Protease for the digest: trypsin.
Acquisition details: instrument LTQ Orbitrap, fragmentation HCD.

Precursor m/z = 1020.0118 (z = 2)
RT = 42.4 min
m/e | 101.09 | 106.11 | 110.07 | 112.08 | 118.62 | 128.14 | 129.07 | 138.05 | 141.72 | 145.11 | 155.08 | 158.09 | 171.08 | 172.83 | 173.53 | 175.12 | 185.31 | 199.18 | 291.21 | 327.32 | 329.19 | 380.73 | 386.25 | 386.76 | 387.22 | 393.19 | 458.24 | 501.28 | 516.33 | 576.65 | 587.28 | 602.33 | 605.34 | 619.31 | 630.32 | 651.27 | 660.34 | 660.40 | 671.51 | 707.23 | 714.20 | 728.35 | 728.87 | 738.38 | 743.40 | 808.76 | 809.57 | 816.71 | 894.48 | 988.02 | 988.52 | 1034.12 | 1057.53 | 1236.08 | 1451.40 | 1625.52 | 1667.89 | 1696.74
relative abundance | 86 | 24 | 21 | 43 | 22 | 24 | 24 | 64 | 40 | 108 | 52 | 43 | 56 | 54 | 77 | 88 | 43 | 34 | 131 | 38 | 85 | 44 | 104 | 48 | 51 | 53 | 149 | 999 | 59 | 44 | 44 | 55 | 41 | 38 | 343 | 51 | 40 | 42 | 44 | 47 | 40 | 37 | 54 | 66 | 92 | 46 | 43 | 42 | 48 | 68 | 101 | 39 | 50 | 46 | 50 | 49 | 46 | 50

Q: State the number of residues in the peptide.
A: 14 residues long.

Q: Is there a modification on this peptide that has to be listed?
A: Yes. To report: an iTRAQ 4-plex tag on the N-terminus, an iTRAQ 4-plex tag on K9 and oxidation on M12.

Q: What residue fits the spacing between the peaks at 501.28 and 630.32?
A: The residue mass of glutamate (E) is 129.04, which matches the gap of 129.04.

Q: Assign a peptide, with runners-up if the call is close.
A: (+144.10)-LQDEIQNMK(+144.10)EEM(+15.99)AR
Est. probability: 0.98
Alternative assignments: nothing close

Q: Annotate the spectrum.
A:
b_3	501.28
b_4	630.32
y_4-64	458.24
whole tag	145.11
b_2	386.25
b_5	743.40
y_1	175.12
y_3-64	329.19
a_4	602.33
y_3	393.19
y_5	651.27
y_5-64	587.28
y_1-17	158.09

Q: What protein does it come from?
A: Vimentin (VIM, P08670), residues 365 to 378.